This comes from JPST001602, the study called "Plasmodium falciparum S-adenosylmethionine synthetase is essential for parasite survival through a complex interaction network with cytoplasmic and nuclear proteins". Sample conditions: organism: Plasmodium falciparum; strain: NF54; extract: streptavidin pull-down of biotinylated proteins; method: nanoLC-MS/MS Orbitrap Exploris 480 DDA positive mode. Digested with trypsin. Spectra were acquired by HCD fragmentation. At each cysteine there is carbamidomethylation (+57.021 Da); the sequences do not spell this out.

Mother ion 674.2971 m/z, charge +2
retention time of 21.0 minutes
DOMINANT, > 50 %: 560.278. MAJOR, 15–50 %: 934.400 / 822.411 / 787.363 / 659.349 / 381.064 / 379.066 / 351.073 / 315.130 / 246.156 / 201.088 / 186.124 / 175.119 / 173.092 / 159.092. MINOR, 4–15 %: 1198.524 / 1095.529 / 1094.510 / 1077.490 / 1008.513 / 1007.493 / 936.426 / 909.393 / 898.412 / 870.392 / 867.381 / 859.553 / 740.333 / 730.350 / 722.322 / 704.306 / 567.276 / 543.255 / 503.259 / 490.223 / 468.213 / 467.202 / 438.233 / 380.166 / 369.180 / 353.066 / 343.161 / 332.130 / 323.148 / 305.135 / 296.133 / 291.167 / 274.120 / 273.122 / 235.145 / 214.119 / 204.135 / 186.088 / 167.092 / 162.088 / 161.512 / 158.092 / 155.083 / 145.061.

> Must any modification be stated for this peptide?
Yes. Modification(s): oxidation on M5.

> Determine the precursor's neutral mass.
1346.580 Da; that is (m/z − 1.00728) times 2.

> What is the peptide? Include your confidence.
- AENVM[+15.9949]GYEFSGK | 0.99

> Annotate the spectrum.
[(787.36, "y7"), (201.09, "b2"), (315.13, "b3"), (173.09, "a2"), (186.12, "y2-H2O"), (934.40, "y8"), (438.23, "y4"), (291.17, "y3"), (567.28, "y5"), (204.14, "y2")]

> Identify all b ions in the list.
b2 and b3.